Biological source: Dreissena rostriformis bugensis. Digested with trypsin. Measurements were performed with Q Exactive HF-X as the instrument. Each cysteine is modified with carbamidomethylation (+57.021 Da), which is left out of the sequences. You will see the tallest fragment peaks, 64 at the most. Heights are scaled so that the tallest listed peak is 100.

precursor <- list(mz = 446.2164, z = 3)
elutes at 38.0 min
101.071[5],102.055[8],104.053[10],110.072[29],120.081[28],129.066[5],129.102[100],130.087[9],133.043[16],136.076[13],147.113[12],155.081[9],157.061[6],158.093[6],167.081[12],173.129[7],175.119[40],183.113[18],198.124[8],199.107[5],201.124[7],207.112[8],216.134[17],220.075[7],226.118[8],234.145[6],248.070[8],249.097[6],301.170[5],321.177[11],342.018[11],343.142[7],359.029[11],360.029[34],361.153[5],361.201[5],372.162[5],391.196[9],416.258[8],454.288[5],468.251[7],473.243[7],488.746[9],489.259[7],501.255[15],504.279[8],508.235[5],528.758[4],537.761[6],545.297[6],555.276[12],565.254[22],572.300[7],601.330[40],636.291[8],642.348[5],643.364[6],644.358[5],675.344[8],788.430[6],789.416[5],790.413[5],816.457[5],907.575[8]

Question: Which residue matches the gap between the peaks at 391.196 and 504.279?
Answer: Observed 113.083, residue mass 113.084, matched to leucine or isoleucine (L/I).

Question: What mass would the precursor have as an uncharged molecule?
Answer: Taking the proton mass 1.00728 off the m/z and then multiplying by 3 gives 1335.627 Da.

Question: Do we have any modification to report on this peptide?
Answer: None.

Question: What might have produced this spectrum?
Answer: CSICSKPITDR
ID confidence: 0.99
Next best: n/a

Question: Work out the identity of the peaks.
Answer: y5 at 601.330 | y1 at 175.119 | a1 at 133.043 | y3 at 391.196 | y8²⁺ at 488.746 | b2 at 248.070 | y4 at 504.279 | a2 at 220.075 | b3-H2O at 343.142 | y9²⁺ at 545.297 | y1-NH3 at 158.093 | y5²⁺ at 301.170 | b3 at 361.153 | y7 at 816.457

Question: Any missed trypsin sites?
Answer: None were missed.

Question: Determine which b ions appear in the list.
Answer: b2 and b3.